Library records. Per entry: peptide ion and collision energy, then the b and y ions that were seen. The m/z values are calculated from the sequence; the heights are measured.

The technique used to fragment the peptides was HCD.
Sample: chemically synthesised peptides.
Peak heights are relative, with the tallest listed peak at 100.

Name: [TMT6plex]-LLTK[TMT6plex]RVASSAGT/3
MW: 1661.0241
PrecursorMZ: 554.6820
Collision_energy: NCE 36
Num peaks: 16
120.066 100 y1
177.087 71 y2
248.124 5 y3
335.156 5 y4
343.254 55 b1
456.338 24 b2
457.826 26 b4^2
535.876 12 b5^2
553.330 7 y9^2
557.386 7 b3
603.854 19 y10^2
660.396 57 y11^2
664.445 14 b8^2
707.961 52 b9^2
743.479 48 b10^2
771.990 60 b11^2

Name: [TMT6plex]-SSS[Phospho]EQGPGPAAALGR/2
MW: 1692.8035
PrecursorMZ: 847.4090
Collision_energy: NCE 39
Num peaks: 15
175.119 100 y1
232.140 40 y2
317.202 75 b1
328.198 9 y7^2
345.224 13 y3
404.234 36 b2
416.262 19 y4
487.299 26 y5
655.389 30 y7
712.410 9 y8
809.463 49 y9
866.484 64 y10
994.543 31 y11
1039.429 11 b8
1123.585 25 y12

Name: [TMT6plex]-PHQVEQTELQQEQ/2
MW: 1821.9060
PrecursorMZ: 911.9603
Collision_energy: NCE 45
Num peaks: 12
147.076 27 y1
276.119 1 y2
327.223 3 b1
464.282 78 b2
474.759 17 b6^2
525.282 2 b7^2
592.340 100 b3
691.409 42 b4
820.451 43 b5
948.510 16 b6
1049.558 5 b7
1178.600 7 b8

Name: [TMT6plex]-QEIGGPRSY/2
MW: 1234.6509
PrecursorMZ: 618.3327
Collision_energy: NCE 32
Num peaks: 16
182.081 17 y1
269.113 27 y2
358.229 47 b1
425.214 1 y3
484.280 100 b7^2
487.271 88 b2
522.267 9 y4
527.796 27 b8^2
579.289 7 y5
600.355 42 b3
636.310 25 y6
657.377 33 b4
714.398 52 b5
749.394 35 y7
811.451 2 b6
878.437 26 y8

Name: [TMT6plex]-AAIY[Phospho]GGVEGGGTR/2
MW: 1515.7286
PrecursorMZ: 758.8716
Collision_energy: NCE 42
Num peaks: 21
175.119 46 y1
276.167 8 y2
301.207 96 b1
333.188 10 y3
372.244 100 b2
390.210 12 y4
447.231 73 y5
485.328 46 b3
576.274 13 y6
675.342 6 y7
728.358 11 b4
732.363 8 y8
785.380 6 b5
789.385 18 y9
842.401 26 b6
941.469 9 b7
1032.415 8 y10
1070.512 5 b8
1127.534 3 b9
1145.499 5 y11
1216.536 9 y12

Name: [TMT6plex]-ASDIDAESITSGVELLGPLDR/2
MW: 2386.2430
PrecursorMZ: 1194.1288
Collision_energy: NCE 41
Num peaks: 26
175.119 49 y1
290.146 4 y2
301.207 29 b1
388.239 12 b2
500.283 11 y4
503.266 100 b3
557.304 17 y5
616.350 10 b4
670.388 7 y6
731.377 59 b5
783.472 16 y7
802.414 15 b6
912.515 3 y8
931.457 16 b7
1011.583 1 y9
1018.489 11 b8
1068.605 5 y10
1131.573 2 b9
1155.637 3 y11
1232.621 2 b10
1256.684 4 y12
1369.769 2 y13
1376.674 2 b12
1456.801 3 y14
1585.843 2 y15
1656.880 4 y16

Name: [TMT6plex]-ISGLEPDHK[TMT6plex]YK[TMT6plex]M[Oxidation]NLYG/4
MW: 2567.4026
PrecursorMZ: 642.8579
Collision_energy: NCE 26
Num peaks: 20
239.103 3 y2
479.282 26 b9^3
487.308 10 b3
533.636 10 b10^3
539.790 13 b8^2
543.306 29 y9^3
600.392 26 b4
613.999 100 y11^3
652.722 16 b11^3
701.734 6 b12^3
729.434 48 b5
739.748 6 b13^3
742.726 3 y15^3
745.926 13 y8^2
777.443 6 b14^3
814.455 6 y9^2
871.969 3 y10^2
920.495 16 y11^2
941.514 10 b7
1133.586 3 y7

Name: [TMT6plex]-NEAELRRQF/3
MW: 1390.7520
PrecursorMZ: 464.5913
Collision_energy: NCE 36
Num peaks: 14
166.086 7 y1
294.145 1 y2
344.213 40 b1
360.219 41 y5^2
450.246 10 y3
460.259 12 y7^2
471.764 6 b6^2
473.256 100 b2
524.780 3 y8^2
544.293 61 b3
549.815 6 b7^2
606.347 3 y4
673.335 53 b4
786.419 3 b5

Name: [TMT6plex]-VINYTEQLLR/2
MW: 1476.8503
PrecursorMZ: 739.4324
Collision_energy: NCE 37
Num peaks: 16
175.119 84 y1
288.203 8 y2
329.239 67 b1
442.323 31 b2
529.346 22 y4
556.366 28 b3
719.429 28 b4
759.436 20 y6
820.477 34 b5
922.499 19 y7
949.519 43 b6
1036.542 50 y8
1077.578 63 b7
1149.626 100 y9
1190.662 28 b8
1303.746 29 b9

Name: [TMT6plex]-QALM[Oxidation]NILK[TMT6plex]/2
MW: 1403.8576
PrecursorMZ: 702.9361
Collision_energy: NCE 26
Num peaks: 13
358.229 100 b1
376.276 83 y1
429.266 50 b2
489.360 67 y2
542.350 50 b3
602.444 17 y3
689.385 33 b4
716.487 33 y4
863.522 33 y5
916.512 33 b6
976.606 33 y6
1029.596 33 b7
1047.643 67 y7

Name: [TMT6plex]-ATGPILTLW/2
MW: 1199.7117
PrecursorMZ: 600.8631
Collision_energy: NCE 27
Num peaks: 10
205.097 30 y1
318.181 27 y2
402.255 1 b2
419.229 3 y3
459.276 9 b3
556.329 3 b4
669.413 100 b5
782.497 66 b6
883.545 89 b7
996.629 36 b8

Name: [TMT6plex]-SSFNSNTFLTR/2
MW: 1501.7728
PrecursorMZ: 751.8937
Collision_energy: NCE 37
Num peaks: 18
175.119 100 y1
276.167 12 y2
317.202 27 b1
389.251 8 y3
404.234 23 b2
536.319 15 y4
551.303 23 b3
637.367 12 y5
665.346 35 b4
751.410 88 y6
838.442 27 y7
866.421 54 b6
952.485 23 y8
967.468 58 b7
1099.553 19 y9
1114.537 46 b8
1186.585 38 y10
1227.621 15 b9